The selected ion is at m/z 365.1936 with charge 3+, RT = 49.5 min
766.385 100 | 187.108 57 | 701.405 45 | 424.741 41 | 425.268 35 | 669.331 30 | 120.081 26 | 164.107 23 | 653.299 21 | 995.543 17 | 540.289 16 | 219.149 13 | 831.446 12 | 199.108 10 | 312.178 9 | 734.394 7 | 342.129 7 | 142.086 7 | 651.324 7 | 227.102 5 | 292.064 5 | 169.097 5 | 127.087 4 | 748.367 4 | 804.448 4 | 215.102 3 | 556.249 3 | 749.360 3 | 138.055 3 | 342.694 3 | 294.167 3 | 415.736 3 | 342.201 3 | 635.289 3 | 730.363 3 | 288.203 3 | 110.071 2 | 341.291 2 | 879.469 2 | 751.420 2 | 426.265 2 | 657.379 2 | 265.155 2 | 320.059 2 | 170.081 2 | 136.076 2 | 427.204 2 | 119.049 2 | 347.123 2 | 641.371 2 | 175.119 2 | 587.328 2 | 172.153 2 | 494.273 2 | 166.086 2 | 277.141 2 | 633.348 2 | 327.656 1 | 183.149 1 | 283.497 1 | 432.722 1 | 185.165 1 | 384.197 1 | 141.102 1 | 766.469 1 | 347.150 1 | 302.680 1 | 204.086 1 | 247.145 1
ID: DVIPEDHRL (99%)
Modifications: none | Chemical formula: C47H76N14O16 | Error: +2.4 ppm | Share of listed intensity explained: 43% | Bonds covered: 5 of 8 | Protein match: Thioredoxin-interacting protein (TXNIP, Q9H3M7) | Taxon: Homo sapiens | Measured neutral mass: 1092.559 Da | Order not shown by the fragments: D1-V2, D6-H7, R8-L9
What each peak is: 766.385 [y6]; 187.108 [a2]; 669.331 [y5]; 540.289 [y4]; 199.108 [int(PE-CO)]; 342.129 [int(PED)]; 651.324 [y5-H2O]; 227.102 [int(PE)]; 748.367 [y6-H2O]; 215.102 [b2]; 749.360 [y6-NH3]; 294.167 [int(HR)]; 635.289 [int(PEDHR)]; 288.203 [y2]; 110.071 [immonium H]; 879.469 [y7]

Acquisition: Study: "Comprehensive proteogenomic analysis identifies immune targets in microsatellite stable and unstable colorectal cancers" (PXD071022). Species: Homo sapiens. Sample details: material: primary tumor tissue (large intestine); clinical group: colorectal adenocarcinoma; extract: HLA class I peptides (W6/32 immunoprecipitation). The peptides were not produced by a protease digestion step. The peptides were measured on Orbitrap Ascend.